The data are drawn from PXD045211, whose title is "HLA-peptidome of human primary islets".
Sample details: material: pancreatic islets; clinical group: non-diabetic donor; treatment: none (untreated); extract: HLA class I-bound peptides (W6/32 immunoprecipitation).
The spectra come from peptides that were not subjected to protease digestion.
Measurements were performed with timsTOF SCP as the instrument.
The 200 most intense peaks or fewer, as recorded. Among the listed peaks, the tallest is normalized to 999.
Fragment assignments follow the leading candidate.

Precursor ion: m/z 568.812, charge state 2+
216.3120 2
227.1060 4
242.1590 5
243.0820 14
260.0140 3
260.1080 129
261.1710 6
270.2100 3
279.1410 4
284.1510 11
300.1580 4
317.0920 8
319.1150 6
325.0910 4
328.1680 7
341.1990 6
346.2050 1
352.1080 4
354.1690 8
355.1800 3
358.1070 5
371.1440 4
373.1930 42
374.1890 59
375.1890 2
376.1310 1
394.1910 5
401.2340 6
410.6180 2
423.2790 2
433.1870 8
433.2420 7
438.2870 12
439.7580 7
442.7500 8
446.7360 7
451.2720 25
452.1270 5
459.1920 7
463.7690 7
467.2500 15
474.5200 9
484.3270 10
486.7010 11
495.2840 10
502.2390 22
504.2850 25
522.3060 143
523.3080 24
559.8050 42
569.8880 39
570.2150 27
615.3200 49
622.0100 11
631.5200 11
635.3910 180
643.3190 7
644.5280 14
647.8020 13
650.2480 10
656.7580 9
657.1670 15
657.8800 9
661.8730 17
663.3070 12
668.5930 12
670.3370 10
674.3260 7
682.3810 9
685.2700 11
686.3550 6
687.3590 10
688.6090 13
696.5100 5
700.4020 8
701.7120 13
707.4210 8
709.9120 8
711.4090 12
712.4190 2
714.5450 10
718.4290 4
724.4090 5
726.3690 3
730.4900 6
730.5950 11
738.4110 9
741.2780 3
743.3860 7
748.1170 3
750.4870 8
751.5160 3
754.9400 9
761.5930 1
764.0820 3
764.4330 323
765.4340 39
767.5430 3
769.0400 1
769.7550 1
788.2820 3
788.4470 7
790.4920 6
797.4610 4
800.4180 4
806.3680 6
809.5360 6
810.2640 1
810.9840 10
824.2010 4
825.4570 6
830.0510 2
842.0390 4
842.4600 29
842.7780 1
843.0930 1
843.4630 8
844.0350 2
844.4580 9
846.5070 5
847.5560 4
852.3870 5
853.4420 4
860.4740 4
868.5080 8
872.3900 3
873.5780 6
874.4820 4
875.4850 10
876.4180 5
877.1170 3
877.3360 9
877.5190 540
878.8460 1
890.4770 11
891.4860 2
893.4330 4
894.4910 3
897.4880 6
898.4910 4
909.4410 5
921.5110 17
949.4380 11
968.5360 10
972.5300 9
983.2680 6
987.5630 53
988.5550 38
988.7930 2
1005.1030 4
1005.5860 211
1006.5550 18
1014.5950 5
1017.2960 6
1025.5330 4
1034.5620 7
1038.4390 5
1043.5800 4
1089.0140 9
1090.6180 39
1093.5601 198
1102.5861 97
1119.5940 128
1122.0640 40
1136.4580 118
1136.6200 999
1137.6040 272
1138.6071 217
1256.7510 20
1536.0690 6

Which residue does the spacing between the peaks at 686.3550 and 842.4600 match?
For a gap of 156.1050, the match is arginine (R), with residue mass 156.1011.

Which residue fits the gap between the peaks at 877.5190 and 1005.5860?
The distance between the peaks is 128.0670, which fits the residue mass of glutamine (Q), 128.0586.

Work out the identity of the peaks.
243.0820 b2-NH3 | 260.1080 b2 | 355.1800 b3-H2O | 373.1930 b3 | 451.2720 y3 | 502.2390 b4 | 522.3060 y4 | 523.3080 y4 M+1 | 559.8050 precursor-H2O^2 | 615.3200 b5 | 635.3910 y5 | 686.3550 b6 | 764.4330 y6 | 765.4340 y6 M+1 | 842.4600 b7 | 843.4630 b7 M+1 | 877.5190 y7 | 987.5630 y8-H2O | 988.5550 y8-H2O M+1 | 1005.5860 y8 | 1136.6200 precursor

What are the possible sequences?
{"MQIELARYI": "very high, 99%"}